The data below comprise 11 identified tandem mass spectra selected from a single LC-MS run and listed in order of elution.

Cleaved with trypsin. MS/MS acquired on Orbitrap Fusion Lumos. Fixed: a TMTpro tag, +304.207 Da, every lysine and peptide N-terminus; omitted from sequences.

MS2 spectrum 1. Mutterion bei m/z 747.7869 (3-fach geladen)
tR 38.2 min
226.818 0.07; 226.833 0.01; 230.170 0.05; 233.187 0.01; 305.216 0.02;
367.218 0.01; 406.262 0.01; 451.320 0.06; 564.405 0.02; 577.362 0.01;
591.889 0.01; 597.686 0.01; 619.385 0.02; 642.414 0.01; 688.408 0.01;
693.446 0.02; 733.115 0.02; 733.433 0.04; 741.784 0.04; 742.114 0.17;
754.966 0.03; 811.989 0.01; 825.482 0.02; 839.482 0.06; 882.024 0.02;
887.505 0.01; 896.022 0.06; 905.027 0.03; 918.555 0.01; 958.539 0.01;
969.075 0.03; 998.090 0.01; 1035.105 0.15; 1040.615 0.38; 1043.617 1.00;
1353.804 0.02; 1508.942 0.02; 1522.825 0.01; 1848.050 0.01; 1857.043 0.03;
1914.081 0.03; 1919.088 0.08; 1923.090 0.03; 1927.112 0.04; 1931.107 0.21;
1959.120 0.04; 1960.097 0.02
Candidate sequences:
- TGRNPQTGKEIK (confident)
Precursor mass error: -1.5 ppm
Measured neutral mass: 2240.339 Da
Residues whose order the peaks leave open: G2-R3, P5-Q6, G8-K9
Annotated peaks:
m/z 305.216: cleaved tag
m/z 367.218: b4²⁺
m/z 406.262: b1
m/z 451.320: y1
m/z 564.405: y2
m/z 591.889: y5²⁺
m/z 619.385: b3
m/z 642.414: y6²⁺
m/z 693.446: y3
m/z 733.433: b4
m/z 741.784: precursor-H2O³⁺
m/z 742.114: precursor-NH3³⁺
m/z 754.966: y8²⁺
m/z 811.989: y9²⁺
m/z 839.482: b10²⁺
m/z 887.505: b11-NH3²⁺
m/z 896.022: b11²⁺
m/z 918.555: y11²⁺
m/z 958.539: b6
m/z 1508.942: y8

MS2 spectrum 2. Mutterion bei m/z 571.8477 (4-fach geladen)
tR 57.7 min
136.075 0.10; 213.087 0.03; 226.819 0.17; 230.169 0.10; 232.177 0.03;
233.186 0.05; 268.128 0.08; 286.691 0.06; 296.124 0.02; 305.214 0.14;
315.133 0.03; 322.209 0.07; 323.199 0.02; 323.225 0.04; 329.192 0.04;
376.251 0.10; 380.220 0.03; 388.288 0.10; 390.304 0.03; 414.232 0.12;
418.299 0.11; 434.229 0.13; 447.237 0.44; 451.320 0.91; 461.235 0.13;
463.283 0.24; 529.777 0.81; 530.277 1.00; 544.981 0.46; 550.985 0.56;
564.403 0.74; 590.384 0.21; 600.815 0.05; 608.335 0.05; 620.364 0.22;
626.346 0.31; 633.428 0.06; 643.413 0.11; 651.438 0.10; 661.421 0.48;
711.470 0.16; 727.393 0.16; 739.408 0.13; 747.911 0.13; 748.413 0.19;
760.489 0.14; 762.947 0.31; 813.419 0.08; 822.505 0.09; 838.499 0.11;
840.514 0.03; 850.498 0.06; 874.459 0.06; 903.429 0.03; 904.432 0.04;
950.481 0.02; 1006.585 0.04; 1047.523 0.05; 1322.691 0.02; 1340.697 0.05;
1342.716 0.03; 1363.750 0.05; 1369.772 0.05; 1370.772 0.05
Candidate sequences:
- IATAVPDKNDTVK (confident)
Precursor mass error: -0.1 ppm
Measured neutral mass: 2283.362 Da
Residues whose order the peaks leave open: A2-T3, P6-D10, T11-V12
Annotated peaks:
m/z 305.214: cleaved tag
m/z 390.304: a1
m/z 418.299: b1
m/z 451.320: y1
m/z 590.384: b3
m/z 633.428: y3-H2O
m/z 643.413: b4-H2O
m/z 651.438: y3
m/z 661.421: b4
m/z 760.489: b5
m/z 762.947: y8²⁺
m/z 874.459: int. PDKND

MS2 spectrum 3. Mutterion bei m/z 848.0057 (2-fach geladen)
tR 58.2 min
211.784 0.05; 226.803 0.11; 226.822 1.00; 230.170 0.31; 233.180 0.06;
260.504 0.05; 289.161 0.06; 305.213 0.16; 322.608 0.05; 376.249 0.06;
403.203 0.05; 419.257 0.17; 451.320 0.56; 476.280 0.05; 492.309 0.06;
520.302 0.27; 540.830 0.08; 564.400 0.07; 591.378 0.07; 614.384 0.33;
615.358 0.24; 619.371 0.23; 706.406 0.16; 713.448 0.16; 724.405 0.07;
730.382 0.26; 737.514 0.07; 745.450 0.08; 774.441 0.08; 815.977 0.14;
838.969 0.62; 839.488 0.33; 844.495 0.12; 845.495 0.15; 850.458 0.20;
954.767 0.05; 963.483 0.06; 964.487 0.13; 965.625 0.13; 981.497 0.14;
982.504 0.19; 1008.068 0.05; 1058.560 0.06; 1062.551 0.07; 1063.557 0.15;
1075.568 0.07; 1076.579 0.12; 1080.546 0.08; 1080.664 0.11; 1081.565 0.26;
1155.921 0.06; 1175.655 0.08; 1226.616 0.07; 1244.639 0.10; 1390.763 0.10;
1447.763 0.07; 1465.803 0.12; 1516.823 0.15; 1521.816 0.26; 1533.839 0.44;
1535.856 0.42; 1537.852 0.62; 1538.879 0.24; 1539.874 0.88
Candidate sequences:
- KLDDVLNNR (fairly confident)
Precursor mass error: -0.2 ppm
Measured neutral mass: 1693.997 Da
Residues whose order the peaks leave open: L2-D3, V5-L6, N8-R9
Annotated peaks:
m/z 289.161: y2
m/z 305.213: cleaved tag
m/z 403.203: y3
m/z 540.830: b4²⁺
m/z 615.358: y5
m/z 730.382: y6
m/z 737.514: b1
m/z 839.488: precursor-NH3²⁺
m/z 965.625: b3

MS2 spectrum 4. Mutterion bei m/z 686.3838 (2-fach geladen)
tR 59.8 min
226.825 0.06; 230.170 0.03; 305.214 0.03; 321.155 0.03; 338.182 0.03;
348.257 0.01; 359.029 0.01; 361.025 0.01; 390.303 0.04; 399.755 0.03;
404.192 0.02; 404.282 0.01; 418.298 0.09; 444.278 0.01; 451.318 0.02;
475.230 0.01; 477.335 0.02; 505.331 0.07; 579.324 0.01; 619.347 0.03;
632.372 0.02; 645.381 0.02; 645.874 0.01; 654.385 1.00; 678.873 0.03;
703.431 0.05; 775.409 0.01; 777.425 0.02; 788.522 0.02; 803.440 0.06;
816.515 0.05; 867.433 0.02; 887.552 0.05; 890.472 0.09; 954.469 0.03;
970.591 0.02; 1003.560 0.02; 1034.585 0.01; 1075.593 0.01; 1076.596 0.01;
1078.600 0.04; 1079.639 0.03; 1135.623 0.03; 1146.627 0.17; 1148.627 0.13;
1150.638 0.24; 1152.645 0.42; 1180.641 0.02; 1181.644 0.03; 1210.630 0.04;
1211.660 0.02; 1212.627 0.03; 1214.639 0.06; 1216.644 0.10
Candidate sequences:
- LSPTLAM(ox)YR (fairly confident)
Precursor mass error: -1.6 ppm
Measured neutral mass: 1370.753 Da
Residues whose order the peaks leave open: P3-T4, Y8-R9
Annotated peaks:
m/z 305.214: cleaved tag
m/z 321.155: y2-NH3
m/z 338.182: y2
m/z 390.303: a1
m/z 418.298: b1
m/z 477.335: a2
m/z 505.331: b2
m/z 654.385: precursor-CH4SO²⁺
m/z 703.431: b4
m/z 788.522: a5
m/z 803.440: y7-CH4SO
m/z 816.515: b5
m/z 867.433: y7
m/z 887.552: b6
m/z 890.472: y8-CH4SO
m/z 954.469: y8
m/z 970.591: b7-CH4SO
m/z 1034.585: b7

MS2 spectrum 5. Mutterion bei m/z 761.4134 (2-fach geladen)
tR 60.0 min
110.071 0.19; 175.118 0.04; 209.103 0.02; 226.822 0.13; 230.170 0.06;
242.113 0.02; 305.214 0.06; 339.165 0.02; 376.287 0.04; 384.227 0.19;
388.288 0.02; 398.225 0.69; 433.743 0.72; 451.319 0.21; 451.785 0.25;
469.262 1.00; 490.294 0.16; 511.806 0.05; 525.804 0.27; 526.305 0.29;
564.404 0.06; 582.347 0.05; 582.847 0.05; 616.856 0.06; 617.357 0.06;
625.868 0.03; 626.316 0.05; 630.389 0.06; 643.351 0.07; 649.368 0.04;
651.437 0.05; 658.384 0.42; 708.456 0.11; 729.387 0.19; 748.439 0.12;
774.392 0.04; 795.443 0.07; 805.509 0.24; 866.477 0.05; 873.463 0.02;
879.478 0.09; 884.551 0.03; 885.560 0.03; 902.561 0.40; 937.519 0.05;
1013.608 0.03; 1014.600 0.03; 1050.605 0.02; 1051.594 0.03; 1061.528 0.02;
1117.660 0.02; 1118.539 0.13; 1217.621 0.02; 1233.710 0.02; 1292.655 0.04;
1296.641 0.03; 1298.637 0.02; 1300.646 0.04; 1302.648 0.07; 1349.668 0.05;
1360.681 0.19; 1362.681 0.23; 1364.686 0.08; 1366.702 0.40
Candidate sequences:
- VGGMVMPGSVQR (fairly confident)
Precursor mass error: -0.4 ppm
Measured neutral mass: 1520.812 Da
Residues whose order the peaks leave open: G3-M4, P7-Q11
Annotated peaks:
m/z 175.118: y1
m/z 305.214: cleaved tag
m/z 376.287: a1
m/z 626.316: y6-NH3
m/z 643.351: y6
m/z 649.368: b4
m/z 748.439: b5
m/z 774.392: y7
m/z 873.463: y8
m/z 879.478: b6
m/z 1061.528: y10
m/z 1118.539: y11
Looks chimeric with: GGAPAHAALLSQPPGSLK/3 at m/z 760.78, with y1 451.319, b3 490.294, y2 564.404, y3 651.437, b5 658.384, y4 708.456, b6 795.443, y5 805.509, b7 866.477, y6 902.561, b8 937.519, b9 1050.605, y8 1117.660

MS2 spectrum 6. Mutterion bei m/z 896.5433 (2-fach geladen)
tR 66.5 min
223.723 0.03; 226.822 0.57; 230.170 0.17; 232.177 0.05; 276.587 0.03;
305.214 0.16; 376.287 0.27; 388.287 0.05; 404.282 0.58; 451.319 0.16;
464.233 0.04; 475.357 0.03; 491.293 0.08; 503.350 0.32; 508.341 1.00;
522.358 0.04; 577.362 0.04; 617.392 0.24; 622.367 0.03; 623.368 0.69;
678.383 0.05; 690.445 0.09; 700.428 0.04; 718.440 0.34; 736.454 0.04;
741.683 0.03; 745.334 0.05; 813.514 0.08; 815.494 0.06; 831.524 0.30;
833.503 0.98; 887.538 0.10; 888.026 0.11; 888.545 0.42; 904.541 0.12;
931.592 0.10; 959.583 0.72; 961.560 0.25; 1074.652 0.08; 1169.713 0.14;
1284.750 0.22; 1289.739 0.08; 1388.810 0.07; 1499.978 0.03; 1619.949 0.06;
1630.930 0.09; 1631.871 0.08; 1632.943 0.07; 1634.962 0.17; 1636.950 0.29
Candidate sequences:
- VVNTLGAPIDGK (confident)
Precursor mass error: -1.7 ppm
Measured neutral mass: 1791.072 Da
Residues whose order the peaks leave open: none
Annotated peaks:
m/z 305.214: cleaved tag
m/z 376.287: a1
m/z 404.282: b1
m/z 451.319: y1
m/z 475.357: a2
m/z 503.350: b2
m/z 508.341: y2
m/z 617.392: b3
m/z 623.368: y3
m/z 690.445: a4
m/z 700.428: b4-H2O
m/z 718.440: b4
m/z 736.454: y4
m/z 813.514: b5-H2O
m/z 815.494: y5-H2O
m/z 831.524: b5
m/z 833.503: y5
m/z 887.538: precursor-H2O²⁺
m/z 888.026: precursor-NH3²⁺
m/z 888.545: b6
m/z 904.541: y6
m/z 931.592: a7
m/z 959.583: b7
m/z 961.560: y7
m/z 1074.652: y8
m/z 1169.713: b9
m/z 1284.750: b10
m/z 1289.739: y10
m/z 1388.810: y11

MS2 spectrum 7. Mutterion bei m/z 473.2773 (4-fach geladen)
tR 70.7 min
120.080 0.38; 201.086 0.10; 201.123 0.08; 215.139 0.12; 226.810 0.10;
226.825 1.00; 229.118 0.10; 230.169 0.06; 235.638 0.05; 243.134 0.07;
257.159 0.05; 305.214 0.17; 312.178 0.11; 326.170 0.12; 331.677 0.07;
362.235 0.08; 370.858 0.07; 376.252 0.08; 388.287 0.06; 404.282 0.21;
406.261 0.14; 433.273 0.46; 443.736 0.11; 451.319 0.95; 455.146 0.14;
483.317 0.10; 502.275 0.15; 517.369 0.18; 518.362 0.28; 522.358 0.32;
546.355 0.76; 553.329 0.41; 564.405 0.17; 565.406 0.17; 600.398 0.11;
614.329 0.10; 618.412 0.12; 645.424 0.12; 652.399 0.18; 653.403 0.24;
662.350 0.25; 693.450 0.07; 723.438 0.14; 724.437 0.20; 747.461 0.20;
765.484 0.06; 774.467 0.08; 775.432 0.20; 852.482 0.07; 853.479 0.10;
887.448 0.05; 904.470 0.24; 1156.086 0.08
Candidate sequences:
- AGLVELVEINHVHR (confident)
Precursor mass error: -0.4 ppm
Measured neutral mass: 1889.080 Da
Residues whose order the peaks leave open: N10-V12, H13-R14
Annotated peaks:
m/z 305.214: cleaved tag
m/z 312.178: y2
m/z 331.677: y5²⁺
m/z 376.252: b1
m/z 433.273: b2
m/z 443.736: y7-H2O²⁺
m/z 502.275: y8²⁺
m/z 518.362: a3
m/z 546.355: b3
m/z 614.329: y10-H2O²⁺
m/z 645.424: b4
m/z 662.350: y5
m/z 774.467: b5
m/z 775.432: y6
m/z 887.448: y7-NH3
m/z 904.470: y7

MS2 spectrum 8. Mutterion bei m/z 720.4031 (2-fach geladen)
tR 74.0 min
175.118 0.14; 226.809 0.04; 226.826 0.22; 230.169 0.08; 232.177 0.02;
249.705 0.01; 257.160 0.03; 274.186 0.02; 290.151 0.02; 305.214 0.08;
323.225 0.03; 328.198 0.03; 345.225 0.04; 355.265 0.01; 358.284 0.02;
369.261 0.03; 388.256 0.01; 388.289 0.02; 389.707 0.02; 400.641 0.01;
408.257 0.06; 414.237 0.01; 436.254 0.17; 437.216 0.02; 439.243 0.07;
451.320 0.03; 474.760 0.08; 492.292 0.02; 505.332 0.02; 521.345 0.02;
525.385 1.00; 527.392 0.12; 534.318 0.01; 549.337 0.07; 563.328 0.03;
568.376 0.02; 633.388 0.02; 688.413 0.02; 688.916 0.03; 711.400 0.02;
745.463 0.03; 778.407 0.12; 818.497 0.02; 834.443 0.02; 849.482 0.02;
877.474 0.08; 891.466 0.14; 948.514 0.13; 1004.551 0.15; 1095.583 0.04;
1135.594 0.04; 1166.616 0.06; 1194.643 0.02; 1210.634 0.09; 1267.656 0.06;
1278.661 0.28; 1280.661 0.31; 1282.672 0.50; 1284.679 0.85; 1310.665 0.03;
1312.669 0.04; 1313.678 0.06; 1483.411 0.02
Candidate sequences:
- MIGDGVAFAVR (confident)
Precursor mass error: -0.7 ppm
Measured neutral mass: 1438.792 Da
Residues whose order the peaks leave open: D4-G5
Annotated peaks:
m/z 175.118: y1
m/z 257.160: y2-NH3
m/z 274.186: y2
m/z 290.151: int. AFA
m/z 305.214: cleaved tag
m/z 328.198: y3-NH3
m/z 345.225: y3
m/z 408.257: a1
m/z 436.254: b1
m/z 492.292: y4
m/z 521.345: a2
m/z 549.337: b2
m/z 563.328: y5
m/z 711.400: precursor-H2O²⁺
m/z 778.407: b5
m/z 834.443: y8
m/z 849.482: a6
m/z 877.474: b6
m/z 891.466: y9
m/z 948.514: b7
m/z 1004.551: y10
m/z 1095.583: b8
m/z 1166.616: b9

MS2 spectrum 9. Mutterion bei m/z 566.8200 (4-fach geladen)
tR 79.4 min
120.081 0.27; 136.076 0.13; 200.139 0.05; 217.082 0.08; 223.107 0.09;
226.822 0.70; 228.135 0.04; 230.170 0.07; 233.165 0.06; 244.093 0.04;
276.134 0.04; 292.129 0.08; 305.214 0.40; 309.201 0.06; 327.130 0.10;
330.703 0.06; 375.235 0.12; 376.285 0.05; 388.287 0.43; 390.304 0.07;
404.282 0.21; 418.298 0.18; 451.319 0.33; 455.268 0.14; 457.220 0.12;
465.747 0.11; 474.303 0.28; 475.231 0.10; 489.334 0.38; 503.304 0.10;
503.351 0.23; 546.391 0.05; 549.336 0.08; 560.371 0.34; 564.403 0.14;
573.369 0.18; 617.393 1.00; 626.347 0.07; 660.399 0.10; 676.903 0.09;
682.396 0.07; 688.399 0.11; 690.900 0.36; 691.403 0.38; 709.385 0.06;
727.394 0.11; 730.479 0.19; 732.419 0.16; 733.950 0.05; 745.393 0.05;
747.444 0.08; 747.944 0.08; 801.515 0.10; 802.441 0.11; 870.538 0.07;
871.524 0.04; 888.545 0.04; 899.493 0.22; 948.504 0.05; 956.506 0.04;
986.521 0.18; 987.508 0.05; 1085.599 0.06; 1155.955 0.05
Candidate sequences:
- VVNIASYQVSPNDVVSIR (confident)
Precursor mass error: +0.5 ppm
Measured neutral mass: 2263.251 Da
Residues whose order the peaks leave open: Y7-Q8, S16-R18
Annotated peaks:
m/z 136.076: Y immonium
m/z 305.214: cleaved tag
m/z 327.130: int. PND
m/z 375.235: y3
m/z 376.285: a1
m/z 404.282: b1
m/z 474.303: y4
m/z 503.351: b2
m/z 573.369: y5
m/z 617.393: b3
m/z 688.399: y6
m/z 730.479: b4
m/z 801.515: b5
m/z 802.441: y7
m/z 870.538: b6-H2O
m/z 871.524: b6-NH3
m/z 888.545: b6
m/z 899.493: y8
m/z 986.521: y9
m/z 1085.599: y10

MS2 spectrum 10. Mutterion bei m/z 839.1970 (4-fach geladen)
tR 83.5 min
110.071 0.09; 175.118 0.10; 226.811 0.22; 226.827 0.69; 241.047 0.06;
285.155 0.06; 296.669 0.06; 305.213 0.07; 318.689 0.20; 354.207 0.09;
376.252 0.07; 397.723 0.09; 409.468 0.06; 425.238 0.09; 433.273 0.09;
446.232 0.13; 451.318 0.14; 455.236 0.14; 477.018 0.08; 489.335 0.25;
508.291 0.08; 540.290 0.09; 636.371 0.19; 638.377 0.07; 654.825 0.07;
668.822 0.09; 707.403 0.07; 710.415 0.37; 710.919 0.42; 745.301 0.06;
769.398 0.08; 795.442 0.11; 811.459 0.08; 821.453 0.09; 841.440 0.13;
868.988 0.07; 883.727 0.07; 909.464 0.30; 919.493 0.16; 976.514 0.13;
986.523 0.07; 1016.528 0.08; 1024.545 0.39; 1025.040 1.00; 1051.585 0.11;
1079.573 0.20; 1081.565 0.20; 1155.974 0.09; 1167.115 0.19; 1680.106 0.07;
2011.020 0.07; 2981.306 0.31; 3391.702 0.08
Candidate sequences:
- AIM(ox)ASDLGLNPNSAGSDIRVPLPPLTEER (fairly confident)
Precursor mass error: -1.0 ppm
Measured neutral mass: 3352.759 Da
Residues whose order the peaks leave open: S5-D6, L7-G8, P11-G15, S16-D17, I18-V20, P21-L22, P23-E28
Annotated peaks:
m/z 175.118: y1
m/z 285.155: int. GLN
m/z 305.213: cleaved tag
m/z 376.252: b1
m/z 489.335: b2
m/z 636.371: b3
m/z 707.403: b4
m/z 710.415: y12²⁺
m/z 710.919: y12²⁺ M+1
m/z 811.459: y14²⁺
m/z 841.440: y7
m/z 909.464: b6
m/z 1024.545: y19²⁺
m/z 1051.585: y9
m/z 1079.573: b8
m/z 1081.565: y20²⁺

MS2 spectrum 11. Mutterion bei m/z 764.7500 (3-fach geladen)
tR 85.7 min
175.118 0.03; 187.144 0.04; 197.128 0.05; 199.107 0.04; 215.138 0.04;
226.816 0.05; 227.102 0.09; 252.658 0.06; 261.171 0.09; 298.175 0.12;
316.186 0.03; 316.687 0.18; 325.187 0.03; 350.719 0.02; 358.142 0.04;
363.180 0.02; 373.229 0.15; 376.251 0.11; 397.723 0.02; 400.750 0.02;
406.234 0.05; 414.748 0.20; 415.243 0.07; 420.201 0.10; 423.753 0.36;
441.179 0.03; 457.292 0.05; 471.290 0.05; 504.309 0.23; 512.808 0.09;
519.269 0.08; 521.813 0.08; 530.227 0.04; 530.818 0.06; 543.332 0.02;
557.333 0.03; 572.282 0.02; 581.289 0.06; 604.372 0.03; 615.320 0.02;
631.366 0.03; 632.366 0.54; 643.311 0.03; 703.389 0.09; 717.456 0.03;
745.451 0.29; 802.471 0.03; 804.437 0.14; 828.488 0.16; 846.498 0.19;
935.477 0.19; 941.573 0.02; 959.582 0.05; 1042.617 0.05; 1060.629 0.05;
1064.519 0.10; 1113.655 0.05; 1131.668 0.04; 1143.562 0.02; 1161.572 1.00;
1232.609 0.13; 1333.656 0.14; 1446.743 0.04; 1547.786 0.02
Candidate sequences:
- AQQLTLTAPEMTALVGGMR (confident)
Precursor mass error: -0.9 ppm
Measured neutral mass: 2291.228 Da
Residues whose order the peaks leave open: A13-L14, G17-M18
Annotated peaks:
m/z 175.118: y1
m/z 187.144: int. LT-CO
m/z 197.128: int. LT-H2O
m/z 199.107: int. PE-CO
m/z 215.138: int. LT
m/z 227.102: int. PE
m/z 298.175: int. TLT-H2O
m/z 316.186: int. TLT
m/z 358.142: int. PEM
m/z 363.180: y3
m/z 376.251: b1
m/z 420.201: y4
m/z 504.309: b2
m/z 519.269: y5
m/z 530.227: int. PEMTA
m/z 572.282: y11-H2O²⁺
m/z 581.289: y11²⁺
m/z 604.372: a3
m/z 615.320: y6-NH3
m/z 632.366: b3
m/z 643.311: int. PEMTAL
m/z 703.389: y7
m/z 717.456: a4
m/z 745.451: b4
m/z 804.437: y8
m/z 828.488: b5-H2O
m/z 846.498: b5
m/z 935.477: y9
m/z 941.573: b6-H2O
m/z 959.582: b6
m/z 1042.617: b7-H2O
m/z 1060.629: b7
m/z 1064.519: y10
m/z 1113.655: b8-H2O
m/z 1131.668: b8
m/z 1143.562: y11-H2O
m/z 1161.572: y11
m/z 1232.609: y12
m/z 1333.656: y13
m/z 1446.743: y14
m/z 1547.786: y15